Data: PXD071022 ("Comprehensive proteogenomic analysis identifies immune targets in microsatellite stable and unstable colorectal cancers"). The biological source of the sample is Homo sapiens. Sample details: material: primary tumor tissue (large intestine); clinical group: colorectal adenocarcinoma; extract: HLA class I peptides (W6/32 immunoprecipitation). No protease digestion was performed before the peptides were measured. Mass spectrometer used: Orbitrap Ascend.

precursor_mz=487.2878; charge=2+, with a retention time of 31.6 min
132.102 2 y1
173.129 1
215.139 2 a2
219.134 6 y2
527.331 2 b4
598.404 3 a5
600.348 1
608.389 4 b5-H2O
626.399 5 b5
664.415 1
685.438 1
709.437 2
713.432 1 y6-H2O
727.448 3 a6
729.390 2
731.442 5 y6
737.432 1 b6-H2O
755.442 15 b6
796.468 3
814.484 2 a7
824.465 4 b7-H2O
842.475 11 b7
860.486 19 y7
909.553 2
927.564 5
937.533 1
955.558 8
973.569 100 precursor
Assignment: LERKVESL
Confidence: very high
Also possible: none in contention
PTMs: none
Mass error: +0.7 ppm
Share of listed intensity explained: 87%
Cleavages seen: 6 of 7
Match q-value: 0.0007
From protein: Vimentin (VIM, P08670)
Location: 220-227
Organism: Homo sapiens
Neutral mass: 972.561 Da
Order taken from the database: R3-K4